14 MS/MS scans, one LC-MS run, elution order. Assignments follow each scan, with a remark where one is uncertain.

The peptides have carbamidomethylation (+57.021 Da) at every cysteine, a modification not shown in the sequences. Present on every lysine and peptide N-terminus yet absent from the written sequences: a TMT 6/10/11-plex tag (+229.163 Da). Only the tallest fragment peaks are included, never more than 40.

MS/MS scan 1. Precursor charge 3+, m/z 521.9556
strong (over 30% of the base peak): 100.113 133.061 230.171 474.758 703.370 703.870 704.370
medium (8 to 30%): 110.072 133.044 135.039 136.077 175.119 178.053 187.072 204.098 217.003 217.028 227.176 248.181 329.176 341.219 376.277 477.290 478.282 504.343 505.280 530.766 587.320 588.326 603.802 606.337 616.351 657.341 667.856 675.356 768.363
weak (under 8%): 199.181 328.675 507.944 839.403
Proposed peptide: not identified

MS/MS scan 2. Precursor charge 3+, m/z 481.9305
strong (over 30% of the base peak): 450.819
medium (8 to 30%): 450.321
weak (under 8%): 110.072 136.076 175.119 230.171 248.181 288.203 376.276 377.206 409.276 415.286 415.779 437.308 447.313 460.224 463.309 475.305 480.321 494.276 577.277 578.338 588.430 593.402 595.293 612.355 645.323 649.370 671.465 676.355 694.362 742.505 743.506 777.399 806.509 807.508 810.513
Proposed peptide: DYSVTAN[Deamidated]SK [90%]
Identified fragments:
imm(Y) 136.076
intact tag 230.171
y(1) 376.276
y(2) 463.309
b(3)-H2O 577.277
y(3) 578.338
b(3) 595.293
y(4) 649.370
b(4)-H2O 676.355
b(4) 694.362
b(5)-H2O 777.399

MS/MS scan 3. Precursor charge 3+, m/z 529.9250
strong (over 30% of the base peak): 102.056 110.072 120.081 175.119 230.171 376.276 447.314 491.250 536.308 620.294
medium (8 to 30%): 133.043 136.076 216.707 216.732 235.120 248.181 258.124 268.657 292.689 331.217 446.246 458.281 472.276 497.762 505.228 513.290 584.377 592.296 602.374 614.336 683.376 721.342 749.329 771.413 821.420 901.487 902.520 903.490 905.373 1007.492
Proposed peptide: TCEES[Dehydrated]SFCK [45%]; or TCEESS[Dehydrated]FCK [45%]
The doubt is over which residue is modified.
Identified fragments (best match):
imm(E) 102.056
imm(F) 120.081
imm(C(cam)) 133.043
intact tag 230.171
y(2)^2 268.657
b(1) 331.217
y(1) 376.276
b(2) 491.250
y(2) 536.308
a(3) 592.296
b(3) 620.294
y(3) 683.376
a(4) 721.342
b(4) 749.329
y(5)-H2O 821.420

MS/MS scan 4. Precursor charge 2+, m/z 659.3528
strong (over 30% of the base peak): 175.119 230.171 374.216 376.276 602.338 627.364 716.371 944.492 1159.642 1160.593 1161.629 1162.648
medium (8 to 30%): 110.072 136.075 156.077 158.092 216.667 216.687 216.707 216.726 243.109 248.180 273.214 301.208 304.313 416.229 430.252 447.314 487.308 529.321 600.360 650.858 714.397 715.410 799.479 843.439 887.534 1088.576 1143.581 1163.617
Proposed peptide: GSLDLGGDAAGR [60%]
Identified fragments:
y(1)-NH3 158.092
y(1) 175.119
intact tag 230.171
y(4) 374.216
b(3) 487.308
b(4) 602.338
b(5) 715.410
y(8) 716.371
b(8) 944.492
b(11) 1143.581

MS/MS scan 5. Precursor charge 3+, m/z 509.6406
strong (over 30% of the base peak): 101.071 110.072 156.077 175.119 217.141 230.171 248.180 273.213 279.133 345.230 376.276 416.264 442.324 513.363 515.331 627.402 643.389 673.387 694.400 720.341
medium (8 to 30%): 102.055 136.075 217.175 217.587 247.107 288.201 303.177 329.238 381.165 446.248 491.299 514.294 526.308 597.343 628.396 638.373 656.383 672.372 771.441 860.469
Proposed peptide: VIANQQQVLQR selected as M+1 [99%]
Identified fragments:
imm(Q) 101.071
y(1) 175.119
intact tag 230.171
y(2) 303.177
b(1) 329.238
y(3) 416.264
b(2) 442.324
b(3) 513.363
y(4) 515.331
b(4) 627.402
y(5) 643.389
y(6) 771.441

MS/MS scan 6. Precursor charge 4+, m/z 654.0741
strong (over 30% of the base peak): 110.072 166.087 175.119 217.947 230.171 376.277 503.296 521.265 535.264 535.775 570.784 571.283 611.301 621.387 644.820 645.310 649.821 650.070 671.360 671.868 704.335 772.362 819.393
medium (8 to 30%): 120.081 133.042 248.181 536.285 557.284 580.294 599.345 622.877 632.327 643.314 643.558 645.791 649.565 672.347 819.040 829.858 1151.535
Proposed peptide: MVRPNQDGTLIASCSNDQTVR with a sodium ion in place of a proton (+21.982 Da) (unlocalised) [40%]
Identified fragments:
imm(C(cam)) 133.042
y(1) 175.119
intact tag 230.171
y(4) 503.296
b(7)^2 535.775
b(3)-NH3 599.345
p-H2O^4 649.565
p-NH3^4 649.821
p-NH3^4 iso1 650.070
b(10)^2 671.360
b(10)^2 iso1 671.868
y(14)^2 772.362

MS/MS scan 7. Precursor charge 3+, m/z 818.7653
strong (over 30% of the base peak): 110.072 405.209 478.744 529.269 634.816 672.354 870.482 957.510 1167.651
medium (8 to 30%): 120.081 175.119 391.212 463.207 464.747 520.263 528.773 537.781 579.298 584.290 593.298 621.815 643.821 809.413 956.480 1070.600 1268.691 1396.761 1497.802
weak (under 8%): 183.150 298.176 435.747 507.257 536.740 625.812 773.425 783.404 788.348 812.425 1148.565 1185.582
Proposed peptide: GAQADHFTQTPLSPGSQVQVR selected as M+1 [99%]
Identified fragments:
imm(H) 110.072
imm(F) 120.081
y(1) 175.119
int. PLS 298.176
b(6)^2 405.209
y(8)^2 435.747
b(7)^2 478.744
b(8)-H2O^2 520.263
b(8)^2 529.269
b(9)-H2O^2 584.290
b(9)^2 593.298
b(10)-H2O^2 634.816
b(10)^2 643.821
b(5) 672.354
y(7) 773.425
b(13)-H2O^2 783.404
b(6) 809.413
p-H2O^3 812.425
y(8) 870.482
b(7) 956.480
y(9) 957.510
y(10) 1070.600
y(11) 1167.651
b(9) 1185.582
y(12) 1268.691
y(13) 1396.761
y(14) 1497.802

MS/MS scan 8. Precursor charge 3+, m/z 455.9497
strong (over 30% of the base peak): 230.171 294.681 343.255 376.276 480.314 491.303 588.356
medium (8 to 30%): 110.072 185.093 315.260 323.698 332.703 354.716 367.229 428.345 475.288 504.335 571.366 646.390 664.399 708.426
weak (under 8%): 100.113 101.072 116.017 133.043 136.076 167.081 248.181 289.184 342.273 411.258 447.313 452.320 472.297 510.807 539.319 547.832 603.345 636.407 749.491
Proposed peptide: HLPSIPDK selected as M+1 [99%]
Identified fragments:
imm(H) 110.072
int. PS-H2O 167.081
int. PS 185.093
intact tag 230.171
b(3)^2 289.184
y(3)^2 294.681
b(4)-H2O^2 323.698
b(4)^2 332.703
b(1) 367.229
y(1) 376.276
int. LPSI 411.258
a(2) 452.320
b(2) 480.314
y(2) 491.303
y(3) 588.356
a(4) 636.407
b(4)-H2O 646.390
b(4) 664.399

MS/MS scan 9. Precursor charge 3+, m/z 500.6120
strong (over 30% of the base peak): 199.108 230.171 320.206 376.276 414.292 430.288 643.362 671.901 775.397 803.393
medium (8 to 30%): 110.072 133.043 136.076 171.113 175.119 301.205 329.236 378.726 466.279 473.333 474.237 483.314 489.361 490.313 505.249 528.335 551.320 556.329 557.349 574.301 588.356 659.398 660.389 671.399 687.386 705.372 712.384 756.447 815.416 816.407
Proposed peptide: not identified

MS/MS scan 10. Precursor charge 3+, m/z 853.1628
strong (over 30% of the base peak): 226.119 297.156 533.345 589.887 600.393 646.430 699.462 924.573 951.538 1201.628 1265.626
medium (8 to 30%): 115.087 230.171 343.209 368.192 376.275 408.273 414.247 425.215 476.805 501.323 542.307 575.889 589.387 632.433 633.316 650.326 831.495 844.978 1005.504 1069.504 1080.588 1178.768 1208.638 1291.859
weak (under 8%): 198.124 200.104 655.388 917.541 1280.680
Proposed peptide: LKDHLLIPVSNSEM[Oxidation]EK selected as M+1 [90%]
Identified fragments:
intact tag 230.171
y(1) 376.275
b(3)^2 408.273
b(4)^2 476.805
b(5)^2 533.345
b(6)^2 589.887
y(9)^2 633.316
b(7)^2 646.430
p-CH4SO^3 831.495
y(7)-CH4SO 1005.504
y(7) 1069.504
b(6) 1178.768
y(9)-CH4SO 1201.628
y(9) 1265.626
b(7) 1291.859

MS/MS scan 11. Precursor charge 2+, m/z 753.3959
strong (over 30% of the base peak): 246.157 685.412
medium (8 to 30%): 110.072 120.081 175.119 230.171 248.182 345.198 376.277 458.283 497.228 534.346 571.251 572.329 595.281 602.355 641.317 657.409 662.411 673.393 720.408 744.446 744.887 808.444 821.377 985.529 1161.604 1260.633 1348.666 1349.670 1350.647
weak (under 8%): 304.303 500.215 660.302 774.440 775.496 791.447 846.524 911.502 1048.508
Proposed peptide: DINLPESFDAR [99%]
Identified fragments:
imm(F) 120.081
y(1) 175.119
intact tag 230.171
y(2) 246.157
b(1) 345.198
b(2) 458.283
b(3) 572.329
y(5) 595.281
b(4) 685.412
p-NH3^2 744.887
y(7) 821.377
b(6) 911.502
y(9) 1048.508
y(10) 1161.604
b(9) 1260.633

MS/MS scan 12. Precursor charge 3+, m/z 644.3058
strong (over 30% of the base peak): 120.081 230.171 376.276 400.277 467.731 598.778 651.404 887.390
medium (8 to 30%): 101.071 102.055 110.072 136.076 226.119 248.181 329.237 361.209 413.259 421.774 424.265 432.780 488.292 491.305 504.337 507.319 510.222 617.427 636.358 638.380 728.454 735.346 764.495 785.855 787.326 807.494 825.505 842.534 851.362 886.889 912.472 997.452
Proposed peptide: MTGSEFDFEEMK + a sodium ion in place of a proton (+21.982 Da) (site open) [90%]
Identified fragments:
imm(E) 102.055
imm(F) 120.081
intact tag 230.171
b(1) 361.209
y(1) 376.276
y(5)^2 467.731
y(2) 507.319
y(7)^2 598.778
y(3) 636.358
b(5) 735.346
y(11)^2 785.855
b(7) 997.452

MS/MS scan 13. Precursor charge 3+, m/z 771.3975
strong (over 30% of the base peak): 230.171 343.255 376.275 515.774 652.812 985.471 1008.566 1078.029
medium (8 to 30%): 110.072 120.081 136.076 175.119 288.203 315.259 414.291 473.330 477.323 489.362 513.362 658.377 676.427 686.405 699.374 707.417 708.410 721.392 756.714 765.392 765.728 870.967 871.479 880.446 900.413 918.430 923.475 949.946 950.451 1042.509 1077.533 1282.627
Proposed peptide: IAVYSCPFDGMITETK with a sodium ion in place of a proton (+21.982 Da); the site is not settled [90%]
Identified fragments:
imm(F) 120.081
imm(Y) 136.076
intact tag 230.171
a(1) 315.259
b(1) 343.255
y(1) 376.275
b(2) 414.291
y(2) 477.323
b(3) 513.362
b(4) 676.427
y(4) 707.417
p-H2O^3 765.392
p-NH3^3 765.728
y(13)^2 900.413
b(6) 923.475
y(14)^2 949.946
y(14)^2 iso1 950.451
y(15)^2 985.471
y(7) 1008.566

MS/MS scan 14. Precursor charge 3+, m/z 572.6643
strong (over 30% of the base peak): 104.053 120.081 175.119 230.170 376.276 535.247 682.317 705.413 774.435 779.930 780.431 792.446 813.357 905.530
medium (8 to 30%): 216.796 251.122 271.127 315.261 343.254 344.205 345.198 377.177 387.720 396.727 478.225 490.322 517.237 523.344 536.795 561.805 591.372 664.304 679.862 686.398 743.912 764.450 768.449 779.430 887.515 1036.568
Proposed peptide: no confident match

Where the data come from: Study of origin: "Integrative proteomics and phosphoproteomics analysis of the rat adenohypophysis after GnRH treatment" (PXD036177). Sample organism: Rattus norvegicus. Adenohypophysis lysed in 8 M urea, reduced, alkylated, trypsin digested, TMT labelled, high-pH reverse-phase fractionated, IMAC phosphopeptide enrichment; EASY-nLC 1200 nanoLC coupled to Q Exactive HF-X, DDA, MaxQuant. The sample: material: adenohypophysis; multiplexed conditions: negative control and GnRH (gonadorelin) treated. Protease for the digest: trypsin. Fragmentation | HCD.